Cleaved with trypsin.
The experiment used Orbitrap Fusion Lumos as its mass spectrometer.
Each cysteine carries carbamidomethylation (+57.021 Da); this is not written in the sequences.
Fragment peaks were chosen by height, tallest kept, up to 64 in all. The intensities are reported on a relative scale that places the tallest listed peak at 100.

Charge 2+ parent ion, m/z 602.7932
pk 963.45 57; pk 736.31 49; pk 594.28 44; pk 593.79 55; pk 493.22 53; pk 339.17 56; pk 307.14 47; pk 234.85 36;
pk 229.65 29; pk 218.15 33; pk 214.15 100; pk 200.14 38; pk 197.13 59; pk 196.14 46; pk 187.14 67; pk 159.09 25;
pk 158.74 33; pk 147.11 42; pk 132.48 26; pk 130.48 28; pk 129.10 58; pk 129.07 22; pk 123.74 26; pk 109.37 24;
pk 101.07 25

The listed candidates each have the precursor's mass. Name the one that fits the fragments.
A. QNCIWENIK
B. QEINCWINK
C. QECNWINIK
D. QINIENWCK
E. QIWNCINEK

Choice D (QINIENWCK). b and y ions with a match: 1 for A, 1 for B, 1 for C, 5 for D and 2 for E.

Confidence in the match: 99%
Fragment ions:
m/z 147.11: y1
m/z 307.14: y2
m/z 493.22: y3
m/z 736.31: y5
m/z 963.45: y7
m/z 129.10: y1-H2O
m/z 339.17: b3-NH3
m/z 101.07: a1
m/z 214.15: a2
m/z 593.79: p-H2O++
m/z 594.28: p-NH3++
m/z 159.09: imm W